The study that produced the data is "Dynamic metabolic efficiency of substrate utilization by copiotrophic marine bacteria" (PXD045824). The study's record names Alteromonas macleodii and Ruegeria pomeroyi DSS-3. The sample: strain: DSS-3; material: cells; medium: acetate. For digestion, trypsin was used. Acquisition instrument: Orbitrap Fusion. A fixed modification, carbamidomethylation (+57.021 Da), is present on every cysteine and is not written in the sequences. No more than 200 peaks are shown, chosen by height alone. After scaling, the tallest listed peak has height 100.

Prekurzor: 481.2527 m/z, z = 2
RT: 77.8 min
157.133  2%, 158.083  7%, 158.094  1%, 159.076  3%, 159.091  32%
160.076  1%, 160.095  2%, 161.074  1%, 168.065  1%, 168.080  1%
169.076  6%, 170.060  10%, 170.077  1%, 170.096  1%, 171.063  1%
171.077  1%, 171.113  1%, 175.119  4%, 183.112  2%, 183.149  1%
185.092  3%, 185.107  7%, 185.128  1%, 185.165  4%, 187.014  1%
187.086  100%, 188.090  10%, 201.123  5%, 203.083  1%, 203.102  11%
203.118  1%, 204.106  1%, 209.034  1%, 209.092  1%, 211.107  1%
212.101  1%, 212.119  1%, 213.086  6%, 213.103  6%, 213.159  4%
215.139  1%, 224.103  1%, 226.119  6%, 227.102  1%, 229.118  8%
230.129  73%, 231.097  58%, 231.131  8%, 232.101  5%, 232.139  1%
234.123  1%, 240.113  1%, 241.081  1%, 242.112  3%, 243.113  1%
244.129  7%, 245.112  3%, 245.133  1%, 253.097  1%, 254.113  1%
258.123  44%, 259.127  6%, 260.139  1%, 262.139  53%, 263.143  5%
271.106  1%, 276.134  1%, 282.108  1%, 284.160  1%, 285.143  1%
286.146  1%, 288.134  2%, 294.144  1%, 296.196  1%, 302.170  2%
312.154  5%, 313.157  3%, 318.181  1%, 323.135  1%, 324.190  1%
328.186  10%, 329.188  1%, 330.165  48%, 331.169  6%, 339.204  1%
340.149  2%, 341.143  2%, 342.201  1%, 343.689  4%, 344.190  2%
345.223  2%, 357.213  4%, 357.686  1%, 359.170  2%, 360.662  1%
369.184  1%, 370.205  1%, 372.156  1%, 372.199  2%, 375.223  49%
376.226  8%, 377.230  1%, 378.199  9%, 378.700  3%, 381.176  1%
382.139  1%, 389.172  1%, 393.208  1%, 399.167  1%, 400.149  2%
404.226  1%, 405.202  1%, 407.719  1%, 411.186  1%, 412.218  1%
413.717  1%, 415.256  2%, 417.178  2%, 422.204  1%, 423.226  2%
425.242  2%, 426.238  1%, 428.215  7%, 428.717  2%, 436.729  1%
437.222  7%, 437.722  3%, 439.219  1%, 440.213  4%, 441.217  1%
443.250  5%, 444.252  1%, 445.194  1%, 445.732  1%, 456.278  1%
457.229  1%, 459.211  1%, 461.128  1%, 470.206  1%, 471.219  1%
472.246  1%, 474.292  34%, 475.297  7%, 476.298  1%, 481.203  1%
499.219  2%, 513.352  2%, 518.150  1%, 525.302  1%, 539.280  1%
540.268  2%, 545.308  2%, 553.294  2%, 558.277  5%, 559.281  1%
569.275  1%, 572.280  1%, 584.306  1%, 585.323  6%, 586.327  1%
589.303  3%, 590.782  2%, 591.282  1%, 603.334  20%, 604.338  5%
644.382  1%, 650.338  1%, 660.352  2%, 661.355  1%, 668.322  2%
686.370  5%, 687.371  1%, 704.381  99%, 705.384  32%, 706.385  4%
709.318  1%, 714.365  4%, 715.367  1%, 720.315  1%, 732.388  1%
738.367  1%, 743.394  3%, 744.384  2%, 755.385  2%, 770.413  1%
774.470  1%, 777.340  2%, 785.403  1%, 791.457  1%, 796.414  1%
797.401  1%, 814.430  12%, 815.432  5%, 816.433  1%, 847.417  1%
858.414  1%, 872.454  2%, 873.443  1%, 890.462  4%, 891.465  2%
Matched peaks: y2 = 262.139, y3 = 375.223, y4 = 474.292, y5 = 603.334, y5^2 = 302.170, y6 = 704.381, y7 = 890.462, y7^2 = 445.732, b2 = 258.123, b3 = 359.170, y2-H2O = 244.129, y2-NH3 = 245.112, y3-H2O = 357.213, y4-H2O = 456.278, y5-H2O = 585.323, y6-H2O = 686.370, y6-H2O^2 = 343.689, y7-H2O = 872.454, y7-H2O^2 = 436.729, y7-NH3^2 = 437.222, b2-H2O = 240.113, b4-H2O = 470.206, b5-H2O = 569.275, a2 = 230.129, precursor-H2O^2 = 472.246, int. VL-CO = 185.165, int. EV-CO = 201.123, int. TE-CO = 203.102, int. EV-H2O = 211.107, int. TE-H2O = 213.086, int. VL = 213.159, int. EV = 229.118, int. TE = 231.097, int. WT-CO = 260.139, int. WT = 288.134, int. TEV-H2O = 312.154, int. EVL-H2O = 324.190, int. VLD = 328.186, int. TEV = 330.165, int. EVL = 342.201, int. WTE-H2O = 399.167, int. WTE = 417.178, int. TEVL = 443.250, int. EVLD = 457.229, imm(W) = 159.091, imm(W)+i = 160.095, int. TE-CO+i = 204.106, a2+i = 231.131, int. TE+i = 232.101, y2-H2O+i = 245.133, b2+i = 259.127, y2+i = 263.143, int. VLD+i = 329.188, int. TEV+i = 331.169, y6-H2O^2+i = 344.190, y3+i = 376.226, y3+2i = 377.230, y7-NH3^2+i = 437.722, int. TEVL+i = 444.252, y4+i = 475.297, y4+2i = 476.298, y5-H2O+i = 586.327, y5+i = 604.338, y6-H2O+i = 687.371, y6+i = 705.384, y6+2i = 706.385, y7+i = 891.465
Candidates:
#1 AWTEVLDK 99%
Modifications: none; Theoretical neutral mass: 960.4916 Da; Explained intensity: 68%; Bond coverage: 6 of 7; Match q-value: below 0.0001